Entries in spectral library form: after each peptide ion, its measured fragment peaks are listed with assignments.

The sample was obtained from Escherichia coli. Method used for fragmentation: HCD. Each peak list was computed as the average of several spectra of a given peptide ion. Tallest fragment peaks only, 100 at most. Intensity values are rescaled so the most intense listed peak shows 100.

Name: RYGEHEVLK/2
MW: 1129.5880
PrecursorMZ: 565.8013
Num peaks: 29
84.045 6 imm. E-18
84.081 40 imm. K-17
86.097 23 imm. L/I
102.055 12 imm. E
110.072 42 imm. H
112.087 6 imm. R-17
129.102 62 y1-18
130.086 31 y1-17
147.113 56 y1
157.108 5
175.119 25
242.186 7 y2-18
260.197 35 y2
322.151 27 b5^2
359.265 9 y3
372.675 17
386.672 100 b6^2
422.209 17
436.206 44 b7^2
492.748 7 b8^2
506.236 16 b4
548.285 8
557.292 6 precursor-17^2
643.293 18 b5
772.336 33 b6
843.408 13 a7
871.404 22 b7
956.495 10 a8
984.488 11 b8
ID confidence: very strong, 99%

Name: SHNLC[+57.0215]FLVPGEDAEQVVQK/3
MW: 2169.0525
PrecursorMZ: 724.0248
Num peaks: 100
155.081 16 internal-PG
157.133 7
159.076 9
169.097 6
175.118 16
185.128 8
185.165 7
187.107 6
193.096 52
197.129 7 internal-VP
201.122 11
215.139 8
221.091 19
225.097 13 b2
229.118 5
240.133 19
254.149 10 internal-VPG
257.161 10 y2-18
258.108 7 internal-EQ
258.144 23 y2-17
261.159 4 internal-FL
268.165 5
275.171 16 y2
278.114 9
284.124 17 internal-PGE
300.155 11
339.140 13 b3
355.198 8
361.151 8
374.240 17 y3
379.162 8
380.165 10 b6^2
388.164 4 internal-NLC[+57.0215]
393.187 4
399.151 26 internal-PGED
421.255 11
422.711 7
436.708 5 b7^2
444.171 10 internal-DAEQ
452.225 18 b4
470.188 10 internal-PGEDA
473.309 10 y4
521.247 7
543.238 7
584.259 4 a5
591.790 6 y11-17^2
599.227 12 internal-PGEDAE
600.299 100 y11^2
601.374 11
612.255 27 b5
635.345 10
643.840 66
648.369 11
660.330 6
668.313 14
693.375 21
707.301 9
718.388 9
727.287 21
730.412 13 y6
731.351 12
732.363 6
750.888 15
759.323 70 b6
761.455 6
786.403 27
798.360 5
801.447 18 y7
827.359 11
830.433 6
833.415 13
842.950 14
844.414 15 a7
854.402 7 b7-18
855.387 9 b7-17
858.396 9
872.408 78 b7
874.516 11
876.482 10
916.472 18 y8
921.986 16
926.435 10
932.486 15
943.482 11 a8
953.465 6 b8-18
954.452 8 b8-17
963.508 17
971.476 47 b8
1045.516 12 y9
1049.527 19
1053.488 9
1060.561 12
1061.584 5
1077.552 28
1102.537 32 y10
1181.582 4 y11-18
1182.567 5 y11-17
1190.632 14
1199.590 99 y11
1286.673 34
ID confidence: very strong, 99%

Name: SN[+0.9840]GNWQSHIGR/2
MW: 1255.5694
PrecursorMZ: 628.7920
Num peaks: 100
129.103 8
130.066 3
136.076 7
147.113 4
155.082 3
157.061 3
158.093 6 y1-17
159.092 17 imm. W
171.149 20
172.109 3
175.119 31 y1
183.077 6
186.088 3
194.081 9
197.129 3
199.144 9
200.104 19
200.140 4
201.125 3
202.083 3
211.108 22
228.134 58
232.140 26 y2
242.152 3
271.142 3
271.176 2
274.187 5
287.098 3 internal-N[+0.9840]GN
288.203 39
299.172 22
310.152 3
311.099 3
311.136 10
313.188 4
316.199 6
328.162 5
345.225 14 y3
356.119 3 b4-18
357.105 3 b4-17
374.131 5 b4
385.220 3
392.193 3
403.232 4
410.205 3
417.245 18
427.233 5
433.721 4 y7-17^2
441.249 3
442.235 4 y7^2
470.748 4
473.197 3
482.286 11 y4
487.271 5
501.233 6
514.265 9
515.188 2
515.265 26
519.252 5 y9-17^2
527.762 10 y9^2
532.212 3 a5
560.208 2 b5
569.317 37 y5
570.308 15
570.796 2
576.767 4 y10-17^2
585.281 4 y10^2
589.294 31
600.354 11
611.288 4
616.345 3
619.787 3 precursor-18^2
620.281 5 precursor-17^2
620.791 3 precursor-17^2 isotope
658.366 3
679.364 5 y6-18
680.352 6 y6-17
697.376 26 y6
699.343 7
700.328 11
714.375 3
717.353 42
730.386 5
801.421 8
813.437 3
830.439 45
860.380 2
883.453 14 y7
930.460 7
940.489 5
941.471 8
958.496 25
994.501 3
997.482 4
1012.504 4
1029.533 100
1041.497 4
1054.516 6 y9
1059.508 17
1140.569 6
1158.579 2
ID confidence: very strong, 99%

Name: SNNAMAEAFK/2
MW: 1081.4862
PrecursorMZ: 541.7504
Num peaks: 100
84.045 15 imm. E-18
84.081 20 imm. K-17
86.097 100
87.056 25 imm. N
88.040 4
101.071 16
102.055 7 imm. E
104.053 13 imm. M
105.066 3
110.072 35
115.050 17
120.081 38 imm. F
124.545 17
124.563 18
124.584 14
124.591 19
124.620 22
129.066 4
129.102 40 y1-18
130.086 14 y1-17
133.043 13
136.076 20
141.066 3
141.102 3
143.118 11
147.113 33 y1
155.118 4
157.061 25
157.134 7
158.092 11
159.092 3
165.102 7
167.045 8
169.097 3
169.133 10
171.113 4
173.128 17
174.087 8 a2
175.119 15
183.113 16
184.072 5 b2-18
185.056 22 b2-17
185.128 7
186.087 7
187.108 4
197.128 11
199.108 3
200.139 50
201.097 3
201.123 18
202.082 65 b2
204.134 4
210.123 16
215.139 3
217.136 8
218.059 7
226.082 3
227.102 3
228.134 39
229.093 4
229.118 3
240.097 3
243.109 13
253.165 4
272.124 14 internal-AEA
276.134 5
280.129 12
294.181 27 y2
297.155 19
298.139 10
299.098 22 b3-17
301.787 27
303.148 4
315.166 29
316.125 13 b3
325.114 11
332.127 4 internal-MAE
342.141 7
353.109 4
359.240 4
365.218 31 y3
367.161 15
370.135 6 b4-17
387.162 9 b4
393.215 6
408.151 23
410.239 15
425.177 3
476.250 4 y4-18
494.260 12 y4
524.283 28
565.297 40 y5
643.356 12
677.336 6
696.338 33 y6
767.375 17 y7
780.413 9
808.375 10
864.390 4 y8-17
881.417 12 y8
ID confidence: very strong, 99%